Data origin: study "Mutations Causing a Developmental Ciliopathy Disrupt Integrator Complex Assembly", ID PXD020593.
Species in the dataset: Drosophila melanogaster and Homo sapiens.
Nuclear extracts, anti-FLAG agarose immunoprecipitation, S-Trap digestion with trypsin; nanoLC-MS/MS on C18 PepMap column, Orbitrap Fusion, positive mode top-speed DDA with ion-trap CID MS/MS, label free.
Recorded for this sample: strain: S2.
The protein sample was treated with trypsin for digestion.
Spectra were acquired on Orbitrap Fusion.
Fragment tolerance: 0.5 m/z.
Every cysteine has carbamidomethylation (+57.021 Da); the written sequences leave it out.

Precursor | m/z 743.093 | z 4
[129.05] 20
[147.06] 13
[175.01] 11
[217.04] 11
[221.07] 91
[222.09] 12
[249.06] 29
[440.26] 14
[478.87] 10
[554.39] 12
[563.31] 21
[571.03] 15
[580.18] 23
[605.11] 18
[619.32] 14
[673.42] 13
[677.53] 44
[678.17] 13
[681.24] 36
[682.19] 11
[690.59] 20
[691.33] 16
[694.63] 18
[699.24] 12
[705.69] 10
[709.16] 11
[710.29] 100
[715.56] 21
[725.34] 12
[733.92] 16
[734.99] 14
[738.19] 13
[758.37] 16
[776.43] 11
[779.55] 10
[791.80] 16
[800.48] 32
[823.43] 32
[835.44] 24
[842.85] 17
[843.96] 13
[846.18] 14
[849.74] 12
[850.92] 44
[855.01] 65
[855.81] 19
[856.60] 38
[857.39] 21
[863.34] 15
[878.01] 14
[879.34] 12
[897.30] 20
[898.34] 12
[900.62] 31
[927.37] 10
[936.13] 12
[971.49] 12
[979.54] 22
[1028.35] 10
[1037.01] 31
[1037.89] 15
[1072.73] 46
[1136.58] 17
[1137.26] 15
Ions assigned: y(1) +R 175.01; y(5) 571.03; y(15)++ 900.62; y(16)++ +A 936.13; y(17)++ +S 979.54; y(18)++ +D 1037.01; y(19)++ +A 1072.73; y(21)++ +GA 1136.58; y(22)+++ +T 791.80; b(2) +TF 249.06; b(10) 897.30; b(23)+++ 800.48; b(10)-H2O 879.34; a(2) 221.07
Likeliest peptide: TFSSSSTGAADSALQQQQHQHSNPGQNR [0.99]
Modifications: none
Theoretical neutral mass: 2968.3408 Da
Intensity explained: 28%
Bonds covered: 10 of 27
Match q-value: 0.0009
Measured neutral mass: 2968.343 Da